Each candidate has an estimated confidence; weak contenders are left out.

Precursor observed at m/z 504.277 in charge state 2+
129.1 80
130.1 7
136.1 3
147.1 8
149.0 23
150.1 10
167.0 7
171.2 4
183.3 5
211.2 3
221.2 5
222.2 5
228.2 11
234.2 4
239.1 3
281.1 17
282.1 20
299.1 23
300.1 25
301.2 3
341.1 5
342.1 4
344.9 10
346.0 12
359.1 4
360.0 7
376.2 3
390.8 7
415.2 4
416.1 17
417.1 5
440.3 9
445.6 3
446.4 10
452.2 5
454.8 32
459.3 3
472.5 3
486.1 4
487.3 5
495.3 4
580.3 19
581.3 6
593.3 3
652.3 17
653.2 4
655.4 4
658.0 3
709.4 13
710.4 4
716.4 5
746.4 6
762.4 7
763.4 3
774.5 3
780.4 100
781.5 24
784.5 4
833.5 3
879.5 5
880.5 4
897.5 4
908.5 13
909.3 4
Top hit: VKAEGPGLSK and a sodium ion in place of a proton (+21.982 Da), position not fixed by the fragments
ID confidence: 0.90
Other possibilities: none
Organism: Homo sapiens
Precursor neutral mass: 1006.539 Da
Explained peaks:
  129.1 y1-H2O
  147.1 y1
  211.2 b2-NH3
  228.2 b2
  234.2 y2
  281.1 b3-H2O
  282.1 b3-NH3
  299.1 b3
  454.8 y9++
  495.3 prec-H2O++
  709.4 y7
  710.4 y7 iso1
  746.4 a8
  762.4 y8-H2O
  774.5 b8
  780.4 y8
  781.5 y8 iso1
  833.5 a9
  908.5 y9
  909.3 y9 iso1

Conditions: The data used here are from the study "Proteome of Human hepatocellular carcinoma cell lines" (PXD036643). The sample material stems from Homo sapiens. Sample conditions: run type: fraction series; strain: HCCLM3; material: cultured cells; health: hepatocellular carcinoma; medium: DMEM with 10% fetal bovine serum; extract: whole-cell lysate tryptic peptides, high-pH reversed-phase fractionated; fraction: 3. The protein sample was treated with trypsin for digestion. Instrument used: Q Exactive HF. Fragmentation used: HCD. Low-resolution MS/MS; allow 0.5 m/z on fragment masses.